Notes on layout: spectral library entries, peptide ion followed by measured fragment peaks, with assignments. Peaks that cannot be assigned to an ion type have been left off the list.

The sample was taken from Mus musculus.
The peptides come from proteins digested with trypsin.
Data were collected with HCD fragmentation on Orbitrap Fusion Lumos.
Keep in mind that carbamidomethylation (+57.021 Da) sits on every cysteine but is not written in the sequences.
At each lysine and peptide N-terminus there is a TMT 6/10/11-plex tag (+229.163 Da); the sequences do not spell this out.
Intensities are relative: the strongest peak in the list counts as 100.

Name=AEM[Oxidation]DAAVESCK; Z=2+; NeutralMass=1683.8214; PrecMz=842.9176
"230.170","16" "cleaved tag"
"273.212","4" "a1"
"301.207","6" "b1"
"376.276","4" "y1"
"402.255","6" "a2"
"430.250","8" "b2"
"513.287","2" "b3-CH4SO"
"536.307","5" "y2"
"623.339","11" "y3"
"628.314","15" "b4-CH4SO"
"692.312","3" "b4"
"699.352","6" "b5-CH4SO"
"752.381","9" "y4"
"763.350","1" "b5"
"770.388","10" "b6-CH4SO"
"810.919","100" "prec-CH4SO++"
"834.387","2" "b6"
"851.449","6" "y5"
"869.456","7" "b7-CH4SO"
"922.486","6" "y6"
"933.453","1" "b7"
"993.523","13" "y7"
"998.499","8" "b8-CH4SO"
"1085.531","2" "b9-CH4SO"
"1108.550","5" "y8"
"1191.587","6" "y9-CH4SO"
"1245.561","2" "b10-CH4SO"
"1320.629","5" "y10-CH4SO"
Match probability: 99%

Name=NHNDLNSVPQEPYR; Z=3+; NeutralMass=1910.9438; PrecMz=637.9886
"136.076","3" "imm. Y"
"158.092","2" "y1-NH3"
"175.119","8" "y1"
"184.071","2" "internal NS-H2O"
"198.123","2" "internal PQ-CO"
"202.082","4" "internal NS"
"226.118","9" "internal PQ"
"230.077","3" "internal ND"
"230.170","6" "cleaved tag"
"233.128","4" "internal PY-CO"
"241.139","4" "b2++"
"261.123","3" "internal PY"
"298.161","18" "b3++"
"321.156","4" "y2-NH3"
"343.161","1" "internal NDL"
"344.213","11" "b1"
"346.669","2" "y5++"
"347.161","15" "b4-NH3++"
"355.161","12" "internal PQE"
"355.675","100" "b4++"
"395.198","4" "y6++"
"412.217","15" "b5++"
"418.209","13" "y3-NH3"
"435.235","26" "y3"
"452.217","2" "internal PQEP"
"453.277","6" "a2"
"460.233","3" "b6-H2O++"
"460.727","4" "b6-NH3++"
"469.238","14" "b6++"
"481.272","18" "b2"
"503.749","16" "b7-H2O++"
"512.754","5" "b7++"
"513.256","6" "b7++ iso1"
"546.266","2" "y4-H2O"
"564.278","8" "y4"
"595.315","6" "b3"
"674.324","1" "y5-H2O"
"675.310","4" "y5-NH3"
"692.335","11" "y5"
"710.342","25" "b4"
"772.362","5" "y6-NH3"
"789.389","96" "y6"
"795.430","2" "a5"
"823.426","8" "b5"
"888.457","5" "y7"
"937.469","4" "b6"
"938.471","4" "b6 iso1"
"975.488","8" "y8"
"996.505","2" "a7"
"997.509","2" "a7 iso1"
"1006.489","6" "b7-H2O"
"1007.491","6" "b7-H2O iso1"
"1024.501","2" "b7"
"1025.502","3" "b7 iso1"
"1072.507","2" "y9-NH3"
"1089.531","9" "y9"
Match probability: 99%

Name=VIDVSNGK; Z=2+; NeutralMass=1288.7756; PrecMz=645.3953
"230.170","100" "cleaved tag"
"301.244","34" "a1"
"329.239","46" "b1"
"376.276","39" "y1"
"414.329","4" "a2"
"433.297","13" "y2"
"442.323","11" "b2"
"547.341","11" "y3"
"557.350","54" "b3"
"634.373","29" "y4"
"656.418","9" "b4"
"733.441","26" "y5"
"848.468","15" "y6"
"857.494","4" "b6"
"961.552","16" "y7"
Match probability: 99%